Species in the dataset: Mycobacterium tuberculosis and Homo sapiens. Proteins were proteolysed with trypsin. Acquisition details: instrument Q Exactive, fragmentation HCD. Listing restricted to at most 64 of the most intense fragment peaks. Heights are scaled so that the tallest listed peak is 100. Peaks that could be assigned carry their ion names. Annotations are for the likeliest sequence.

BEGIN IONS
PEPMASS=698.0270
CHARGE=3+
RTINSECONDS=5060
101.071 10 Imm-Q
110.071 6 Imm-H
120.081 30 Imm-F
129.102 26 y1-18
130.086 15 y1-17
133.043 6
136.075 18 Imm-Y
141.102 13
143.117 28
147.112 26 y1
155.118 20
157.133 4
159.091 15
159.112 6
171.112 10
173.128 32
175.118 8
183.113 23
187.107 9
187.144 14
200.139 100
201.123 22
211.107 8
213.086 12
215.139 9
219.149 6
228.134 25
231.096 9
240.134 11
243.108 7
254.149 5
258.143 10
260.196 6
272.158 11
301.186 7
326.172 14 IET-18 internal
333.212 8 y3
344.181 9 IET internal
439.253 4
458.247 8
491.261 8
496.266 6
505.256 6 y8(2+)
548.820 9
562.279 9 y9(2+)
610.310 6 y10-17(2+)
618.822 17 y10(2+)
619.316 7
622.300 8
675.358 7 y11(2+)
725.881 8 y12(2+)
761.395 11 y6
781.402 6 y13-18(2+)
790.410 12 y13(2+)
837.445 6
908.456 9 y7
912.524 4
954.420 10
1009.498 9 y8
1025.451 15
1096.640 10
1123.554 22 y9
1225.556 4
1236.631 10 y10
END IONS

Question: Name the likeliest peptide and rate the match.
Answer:
#1 ERNIETIINTFHQYSVK: 0.90